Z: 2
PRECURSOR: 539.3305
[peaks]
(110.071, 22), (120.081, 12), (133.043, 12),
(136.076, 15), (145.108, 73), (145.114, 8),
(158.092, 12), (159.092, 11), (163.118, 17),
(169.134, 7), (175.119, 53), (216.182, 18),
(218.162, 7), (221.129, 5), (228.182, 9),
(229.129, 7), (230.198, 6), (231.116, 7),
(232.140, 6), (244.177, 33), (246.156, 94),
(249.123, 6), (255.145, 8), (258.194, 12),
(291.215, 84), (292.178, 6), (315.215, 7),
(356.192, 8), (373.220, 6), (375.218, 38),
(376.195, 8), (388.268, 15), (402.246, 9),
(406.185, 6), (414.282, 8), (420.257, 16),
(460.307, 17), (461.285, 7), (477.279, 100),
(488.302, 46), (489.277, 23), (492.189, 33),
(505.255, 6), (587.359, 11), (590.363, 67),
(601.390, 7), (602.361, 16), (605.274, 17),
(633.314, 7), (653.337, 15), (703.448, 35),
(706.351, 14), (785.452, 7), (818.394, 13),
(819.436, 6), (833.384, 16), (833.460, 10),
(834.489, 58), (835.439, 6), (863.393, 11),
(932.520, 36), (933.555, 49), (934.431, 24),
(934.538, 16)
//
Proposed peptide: [+144.1021]-VMLIGEK[+144.1021]
Posterior probability: 0.99
Modifications: an iTRAQ 4-plex tag on the N-terminus and an iTRAQ 4-plex tag on K7 | Chemical formula: C43[13C]6H88N10[15N]2O12S | Precursor error: -4.0 ppm | Explained intensity: 45% | Cleavages seen: 6 of 6 | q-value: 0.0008 | Protein match: BAG family molecular chaperone regulator 1 (Bag1, Q60739) | Residues the ladder does not order: none
Interpreted peaks:
145.108	intact tag
216.182	a1
244.177	b1
291.215	y1
375.218	b2
402.246	y2-H2O
420.257	y2
460.307	a3
477.279	y3
488.302	b3
590.363	y4
601.390	b4
703.448	y5
834.489	y6

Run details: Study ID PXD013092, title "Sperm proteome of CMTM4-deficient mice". The sample was sourced from Mus musculus. Proteins were digested with trypsin. Which instrument? Q Exactive.